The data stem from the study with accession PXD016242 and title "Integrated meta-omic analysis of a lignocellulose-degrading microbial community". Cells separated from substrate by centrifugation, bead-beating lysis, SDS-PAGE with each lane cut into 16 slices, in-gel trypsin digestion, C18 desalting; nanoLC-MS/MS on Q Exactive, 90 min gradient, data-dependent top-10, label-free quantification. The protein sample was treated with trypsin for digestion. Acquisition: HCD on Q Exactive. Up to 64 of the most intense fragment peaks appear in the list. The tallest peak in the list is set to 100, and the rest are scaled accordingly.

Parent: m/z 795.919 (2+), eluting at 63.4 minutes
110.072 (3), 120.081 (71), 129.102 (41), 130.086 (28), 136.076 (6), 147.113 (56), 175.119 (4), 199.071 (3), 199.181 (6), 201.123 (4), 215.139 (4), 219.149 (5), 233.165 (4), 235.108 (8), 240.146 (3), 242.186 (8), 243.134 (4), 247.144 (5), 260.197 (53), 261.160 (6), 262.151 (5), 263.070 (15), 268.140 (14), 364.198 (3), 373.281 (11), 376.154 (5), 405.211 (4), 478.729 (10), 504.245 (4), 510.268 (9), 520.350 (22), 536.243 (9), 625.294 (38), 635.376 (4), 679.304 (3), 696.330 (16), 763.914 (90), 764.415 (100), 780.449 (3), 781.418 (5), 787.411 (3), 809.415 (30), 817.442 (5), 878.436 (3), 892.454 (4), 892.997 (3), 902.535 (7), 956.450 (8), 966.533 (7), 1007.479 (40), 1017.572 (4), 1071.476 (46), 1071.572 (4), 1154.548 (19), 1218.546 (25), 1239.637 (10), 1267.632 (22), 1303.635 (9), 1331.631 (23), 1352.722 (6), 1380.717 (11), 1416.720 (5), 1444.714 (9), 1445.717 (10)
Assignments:
147.11  y1 +K
260.20  y2 +L
373.28  y3 +L
520.35  y4 +F
635.38  y5 +D
966.53  y8 +ALM(+15.99)
268.14  b2 +(-17.03)-QR
510.27  b4 +IE
625.29  b5 +D
696.33  b6 +A
809.42  b7 +L
405.21  b7++
956.45  b8 +M(+15.99)
478.73  b8++
1071.48  b9 +D
536.24  b9++
1218.55  b10 +F
1331.63  b11 +L
1444.71  b12 +L
129.10  y1-H2O
130.09  y1-NH3
242.19  y2-H2O
902.54  y8-CH4SO
364.20  b3-NH3
679.30  b6-NH3
892.45  b8-CH4SO
1007.48  b9-CH4SO
1154.55  b10-CH4SO
1267.63  b11-CH4SO
1380.72  b12-CH4SO
240.15  a2
781.42  a7
1303.64  a11
1416.72  a12
763.91  p-CH4SO++
215.14  internal IE-CO
233.17  internal FL-CO
243.13  internal IE
261.16  internal FL
263.07  internal M(+15.99)D
376.15  internal LM(+15.99)D
120.08  F immonium
764.42  p-CH4SO++ isotope
1445.72  b12 isotope
Peptide: (-17.03)-QRIEDALM(+15.99)DFLLK
P(correct): 99%
Mods: cyclisation to pyroglutamate on the N-terminus and oxidation on M8 | Chemical formula: C71H115N17O22S | Intensity explained: 90% | Precursor neutral mass: 1589.823 Da | Residues whose order the peaks leave open: Q1-R2, I3-E4